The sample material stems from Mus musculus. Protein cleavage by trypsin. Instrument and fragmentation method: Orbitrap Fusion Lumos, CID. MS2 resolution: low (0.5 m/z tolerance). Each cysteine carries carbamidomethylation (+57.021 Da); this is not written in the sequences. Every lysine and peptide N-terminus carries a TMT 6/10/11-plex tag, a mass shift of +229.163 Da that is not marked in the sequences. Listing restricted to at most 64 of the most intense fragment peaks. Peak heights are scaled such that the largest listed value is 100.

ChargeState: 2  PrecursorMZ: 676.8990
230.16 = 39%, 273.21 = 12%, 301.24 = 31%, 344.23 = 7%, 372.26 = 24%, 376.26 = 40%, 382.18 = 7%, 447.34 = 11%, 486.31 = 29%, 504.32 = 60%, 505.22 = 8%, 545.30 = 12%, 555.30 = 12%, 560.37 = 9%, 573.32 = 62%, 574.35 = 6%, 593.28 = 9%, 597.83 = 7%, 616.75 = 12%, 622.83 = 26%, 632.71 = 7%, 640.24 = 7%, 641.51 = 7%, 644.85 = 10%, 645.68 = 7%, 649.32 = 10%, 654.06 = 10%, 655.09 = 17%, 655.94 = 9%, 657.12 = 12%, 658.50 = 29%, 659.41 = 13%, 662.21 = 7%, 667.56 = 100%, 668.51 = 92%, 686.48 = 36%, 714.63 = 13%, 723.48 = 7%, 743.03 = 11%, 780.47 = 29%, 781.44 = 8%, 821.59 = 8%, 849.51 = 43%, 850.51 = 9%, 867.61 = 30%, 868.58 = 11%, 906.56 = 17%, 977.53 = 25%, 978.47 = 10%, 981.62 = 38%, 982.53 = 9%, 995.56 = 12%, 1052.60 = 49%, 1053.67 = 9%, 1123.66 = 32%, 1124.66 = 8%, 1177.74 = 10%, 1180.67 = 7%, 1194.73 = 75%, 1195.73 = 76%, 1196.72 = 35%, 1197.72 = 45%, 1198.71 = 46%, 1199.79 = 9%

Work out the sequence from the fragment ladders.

Given a precursor m/z of 676.8990 and a charge of 2+, the neutral mass equals 1351.783 Da.

y-ion ladder, read starting at the C-terminus, from H2O plus a proton (19.018):
y1 376.26: +357.24 = K(+229.16)
y2 447.34: +71.08 = A
y3 504.32: +56.98 = G
y4 667.56: +163.24 = Y
y5 780.47: +112.91 = L/I
y6 867.61: +87.14 = S
y7 981.62: +114.01 = N
y8 1052.60: +70.98 = A
Last y ion to MH+: 300.19 = A with the terminal +229.16

Reading the b ions from the N-terminus, with a proton (1.007) as the start:
b1 301.24: +300.23 = A with the terminal +229.16
b2 372.26: +71.02 = A
b3 486.31: +114.05 = N
b4 573.32: +87.01 = S
b5 686.48: +113.16 = L/I
b6 849.51: +163.03 = Y
b7 906.56: +57.05 = G
b8 977.53: +70.97 = A
The last b ion falls 357.25 short of MH+ minus water, which corresponds to K(+229.16)

AANSIYGAK matches; calculated mass 1351.787 Da. The ladders do not distinguish L from I.

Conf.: high
Peak assignments:
ion	m/z
y4	667.56
b4	573.32
y3	504.32
y8	1052.60
b6	849.51
y1	376.26
y7	981.62
b5	686.48
b1	301.24
y6	867.61
b3	486.31
y5	780.47
b8	977.53
b2	372.26
b7	906.56
a4	545.30
a1	273.21
b4-H2O	555.30
y6 13C	868.58
y2	447.34
b8 13C	978.47
y8 13C	1053.67
y7 13C	982.53
y3 13C	505.22
y5 13C	781.44
a2	344.23
b4 13C	574.35